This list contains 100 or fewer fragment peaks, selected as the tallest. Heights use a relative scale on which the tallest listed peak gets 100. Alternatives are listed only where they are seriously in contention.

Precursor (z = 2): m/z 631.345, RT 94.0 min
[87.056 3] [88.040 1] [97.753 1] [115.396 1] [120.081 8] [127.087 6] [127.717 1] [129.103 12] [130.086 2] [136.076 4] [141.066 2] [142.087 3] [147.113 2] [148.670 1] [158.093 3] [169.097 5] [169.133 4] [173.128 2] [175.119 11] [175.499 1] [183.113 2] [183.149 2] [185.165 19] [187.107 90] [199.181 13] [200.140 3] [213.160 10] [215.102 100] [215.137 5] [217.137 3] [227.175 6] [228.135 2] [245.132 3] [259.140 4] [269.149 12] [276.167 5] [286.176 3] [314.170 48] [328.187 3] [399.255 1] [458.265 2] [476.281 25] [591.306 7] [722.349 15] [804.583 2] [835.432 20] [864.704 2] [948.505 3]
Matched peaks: a1 at 88.040, y1-NH3 at 158.093, y1 at 175.119, int(VI-CO) at 185.165, a2 at 187.107, int(IL-CO) at 199.181, int(VI) at 213.160, b2 at 215.102, int(IT) at 215.137, int(LM-CO) at 217.137, int(IL) at 227.175, int(LM) at 245.132, y2-NH3 at 259.140, y2 at 276.167, a3 at 286.176, b3 at 314.170, y4 at 476.281, y5 at 591.306, y6 at 722.349, y7 at 835.432
Candidate: DVVILMDSITR
Confidence: 0.99
Calculated mass: 1260.6748 Da
Matched intensity: 81%
Bonds covered: 8 of 10
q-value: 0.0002
Organism: Priestia megaterium
Precursor neutral mass: 1260.675 Da
Stretches of unproven order: D1-V2, S8-I9

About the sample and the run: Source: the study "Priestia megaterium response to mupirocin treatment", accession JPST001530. The sample under study is from Priestia megaterium NBRC 15308 = ATCC 14581. Recorded for this sample: strain: NBRC 15308 (ATCC 14581). Peptides were generated by digestion with trypsin. Which instrument? Q Exactive.